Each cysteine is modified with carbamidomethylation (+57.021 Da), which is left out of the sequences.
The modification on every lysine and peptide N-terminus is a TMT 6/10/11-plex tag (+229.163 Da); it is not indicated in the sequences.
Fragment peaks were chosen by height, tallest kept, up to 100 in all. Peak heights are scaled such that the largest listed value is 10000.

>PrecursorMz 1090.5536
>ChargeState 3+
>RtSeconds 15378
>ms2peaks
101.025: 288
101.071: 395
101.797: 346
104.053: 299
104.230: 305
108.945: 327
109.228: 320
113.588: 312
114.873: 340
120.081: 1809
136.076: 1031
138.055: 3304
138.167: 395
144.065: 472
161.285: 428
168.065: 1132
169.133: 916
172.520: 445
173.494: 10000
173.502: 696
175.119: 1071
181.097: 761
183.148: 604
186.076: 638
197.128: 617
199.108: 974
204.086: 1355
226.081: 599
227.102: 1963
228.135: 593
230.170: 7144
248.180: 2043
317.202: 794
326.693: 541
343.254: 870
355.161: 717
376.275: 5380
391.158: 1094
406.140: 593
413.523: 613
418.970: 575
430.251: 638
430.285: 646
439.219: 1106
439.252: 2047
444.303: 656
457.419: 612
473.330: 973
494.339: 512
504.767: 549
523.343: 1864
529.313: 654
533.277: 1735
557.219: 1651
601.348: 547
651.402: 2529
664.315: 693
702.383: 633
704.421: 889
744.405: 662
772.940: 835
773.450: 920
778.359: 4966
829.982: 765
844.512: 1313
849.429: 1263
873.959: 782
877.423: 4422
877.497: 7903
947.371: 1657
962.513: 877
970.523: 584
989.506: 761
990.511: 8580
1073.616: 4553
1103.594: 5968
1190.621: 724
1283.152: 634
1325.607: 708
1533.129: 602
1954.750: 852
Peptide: SSEMNVLIPTEGGDFNEFPVPEQFK
Match probability: 99%
PTMs: only the fixed ones | Chemical formula: C142[13C]8H227N31[15N]2O46S | Theoretical neutral mass: 3268.6368 Da | Precursor error: +0.7 ppm | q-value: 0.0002 | Source protein: Adenylyl cyclase-associated protein (CAP1, A0A0B8S0B1) | Location: 434-458 | Protein's organism: Sus scrofa | Measured neutral mass: 3268.639 Da | Order taken from the database: S2-E3, P9-F18, P19-V20, P21-E22
Fragment assignments: y1 = 376.275; y2 = 523.343; y3 = 651.402; y5 = 877.497; y5^2 = 439.252; y7 = 1073.616; b1 = 317.202; b3 = 533.277; b4 = 664.315; b5 = 778.359; b6 = 877.423; b7 = 990.511; b8 = 1103.594; y5-H2O^2 = 430.251; a6 = 849.429; a7 = 962.513; PV-CO internal = 169.133; PT-H2O internal = 181.097; PV internal = 197.128; PT internal = 199.108; PE internal = 227.102; PEQ internal = 355.161; FNE internal = 391.158; PTEGGD internal = 557.219; imm Q = 101.071; imm M = 104.053; imm F = 120.081; whole tag = 230.170

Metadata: The sample originates from Sus scrofa domesticus. The protease used was trypsin. These are HCD spectra acquired on Orbitrap Fusion.